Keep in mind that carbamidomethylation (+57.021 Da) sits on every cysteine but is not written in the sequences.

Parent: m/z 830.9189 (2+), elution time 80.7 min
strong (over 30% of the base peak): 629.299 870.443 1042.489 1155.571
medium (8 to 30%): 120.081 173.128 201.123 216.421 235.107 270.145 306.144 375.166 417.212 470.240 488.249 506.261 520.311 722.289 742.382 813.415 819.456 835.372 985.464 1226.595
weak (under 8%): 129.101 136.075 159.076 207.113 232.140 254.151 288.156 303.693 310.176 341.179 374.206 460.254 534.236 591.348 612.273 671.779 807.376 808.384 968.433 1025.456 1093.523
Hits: {"SLSFAIGDGALPGNEGR": "near certain"}
Mods: none
Formula: C71H113N21O25
Theoretical neutral mass: 1659.8216 Da
Cleavages seen: 11 of 16
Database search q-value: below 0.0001
Source protein: Alanine--tRNA ligase (alaS, Q8CWY0)
Residues: 286-302
Organism: Streptococcus mutans
Precursor neutral mass: 1659.823 Da
Residues the ladder does not order: S1-L2, P12-E15, G16-R17
Interpreted peaks: {"1042.49": "y11+", "629.30": "y6+", "870.44": "y9+", "1155.57": "y12+", "985.46": "y10+", "201.12": "b2+", "306.14": "int. SFA", "488.25": "b5-H2O+", "742.38": "y7+", "270.15": "b3-H2O+", "1226.60": "y13+", "173.13": "a2+", "120.08": "imm(F)", "417.21": "b4-H2O+", "506.26": "b5+", "235.11": "int. SF", "813.42": "y8+", "232.14": "y2+", "288.16": "b3+", "207.11": "int. SF-CO", "612.27": "y6-NH3+", "1025.46": "y11-NH3+", "968.43": "y10-NH3+"}

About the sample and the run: Sampled organism(s): Streptococcus mutans serotype C. Sample details: material: cytoplasmic membrane; medium: Terleckyj defined medium; genotype: srtA deletion. The peptides result from digestion with trypsin. Acquired on Q Exactive HF.